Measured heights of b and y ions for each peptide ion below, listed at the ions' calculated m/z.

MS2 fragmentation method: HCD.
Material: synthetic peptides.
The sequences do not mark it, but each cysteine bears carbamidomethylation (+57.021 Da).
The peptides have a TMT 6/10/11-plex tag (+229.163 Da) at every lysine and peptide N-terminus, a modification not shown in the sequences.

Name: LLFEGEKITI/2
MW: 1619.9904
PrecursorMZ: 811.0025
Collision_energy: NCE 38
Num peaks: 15
343.254 100 b1
456.338 57 b2
603.407 26 b3
638.389 60 b7²⁺
694.931 42 b8²⁺
703.492 24 y4
732.449 39 b4
745.455 20 b9²⁺
789.471 11 b5
832.534 8 y5
889.556 39 y6
918.513 17 b6
1018.598 20 y7
1165.667 36 y8
1278.751 31 y9

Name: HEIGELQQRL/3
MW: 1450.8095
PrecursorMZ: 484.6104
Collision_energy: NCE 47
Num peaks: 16
132.102 2 y1
184.118 14 b1²⁺
248.639 10 b2²⁺
288.203 6 y2
305.182 1 b3²⁺
333.692 4 b4²⁺
367.229 100 b1
416.262 10 y3
496.272 61 b2
544.320 26 y4
609.356 6 b3
657.404 9 y5
666.377 8 b4
786.447 2 y6
795.420 4 b5
843.468 8 y7

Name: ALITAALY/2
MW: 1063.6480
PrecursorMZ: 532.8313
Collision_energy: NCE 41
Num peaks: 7
182.081 28 y1
301.207 27 b1
414.291 70 b2
527.375 52 b3
628.423 95 b4
699.460 100 b5
770.497 41 b6

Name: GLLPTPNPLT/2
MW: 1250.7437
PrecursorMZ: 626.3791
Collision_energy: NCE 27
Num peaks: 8
233.150 1 y2
330.202 28 y3
400.276 3 b2
513.360 22 b3
541.298 10 y5
711.460 56 b5
739.398 4 y7
922.556 100 b7

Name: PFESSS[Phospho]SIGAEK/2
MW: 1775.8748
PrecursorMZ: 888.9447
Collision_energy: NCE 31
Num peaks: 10
376.276 100 y1
474.291 17 b2
505.318 24 y2
576.355 13 y3
603.334 45 b3
633.377 40 y4
690.366 17 b4
746.461 12 y5
777.398 8 b5
833.493 23 y6

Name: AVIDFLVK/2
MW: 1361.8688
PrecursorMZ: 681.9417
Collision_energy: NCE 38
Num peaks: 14
301.207 82 b1
376.276 86 y1
400.276 83 b2
475.344 47 y2
513.360 34 b3
588.428 21 y3
628.387 100 b4
735.497 60 y4
775.455 37 b5
850.524 30 y5
888.539 35 b6
963.608 25 y6
987.608 22 b7
1062.676 12 y7

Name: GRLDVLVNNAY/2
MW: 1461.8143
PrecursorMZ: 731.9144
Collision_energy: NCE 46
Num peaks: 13
182.081 22 y1
253.118 5 y2
385.740 37 b5²⁺
442.282 41 b6²⁺
443.293 10 b2
491.816 12 b7²⁺
548.837 24 b8²⁺
556.377 10 b3
671.404 100 b4
770.472 32 b5
883.556 29 b6
982.625 5 b7
1096.668 10 b8

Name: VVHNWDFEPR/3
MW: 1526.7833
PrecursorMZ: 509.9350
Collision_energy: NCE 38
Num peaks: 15
175.119 18 y1
272.172 98 y2
283.187 35 b3²⁺
329.239 52 b1
340.208 29 b4²⁺
401.214 4 y3
428.307 100 b2
433.248 2 b5²⁺
490.761 11 b6²⁺
548.283 33 y4
565.366 21 b3
663.310 20 y5
679.409 5 b4
849.389 7 y6
963.432 4 y7

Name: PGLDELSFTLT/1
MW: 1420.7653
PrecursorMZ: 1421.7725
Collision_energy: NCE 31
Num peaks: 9
384.244 13 b2
497.328 25 b3
612.355 100 b4
741.398 75 b5
854.482 48 b6
941.514 46 b7
1088.583 22 b8
1189.630 24 b9
1302.714 6 b10

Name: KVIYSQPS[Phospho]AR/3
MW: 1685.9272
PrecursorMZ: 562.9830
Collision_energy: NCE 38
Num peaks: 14
175.119 69 y1
246.156 30 y2
294.218 48 b1²⁺
343.752 85 b2²⁺
400.294 100 b3²⁺
481.826 56 b4²⁺
525.342 57 b5²⁺
587.428 7 b1
589.371 75 b6²⁺
686.497 4 b2
799.581 4 b3
962.644 2 b4
1049.676 3 b5
1177.734 3 b6

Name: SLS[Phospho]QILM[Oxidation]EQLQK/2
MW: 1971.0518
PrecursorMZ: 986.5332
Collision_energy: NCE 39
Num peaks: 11
317.202 81 b1
376.276 100 y1
430.286 52 b2
504.334 65 y2
617.418 44 y3
745.477 35 y4
838.427 10 b5
874.520 30 y5
951.511 3 b6
1021.555 5 y6
1134.639 3 y7

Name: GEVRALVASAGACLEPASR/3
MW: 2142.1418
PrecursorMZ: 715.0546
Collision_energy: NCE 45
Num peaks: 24
175.119 83 y1
262.151 10 y2
287.192 9 b1
336.206 25 b4²⁺
371.724 4 b5²⁺
416.234 37 b2
428.266 8 b6²⁺
430.241 100 y4
477.800 6 b7²⁺
513.319 7 b8²⁺
515.303 19 b3
556.835 14 b9²⁺
559.283 11 y5
592.353 13 b10²⁺
620.864 59 b11²⁺
656.383 29 b12²⁺
672.367 14 y6
736.398 13 b13²⁺
742.441 5 b5
864.465 5 y17²⁺
903.435 7 y8
960.457 15 y9
1189.563 15 y12
1240.721 8 b11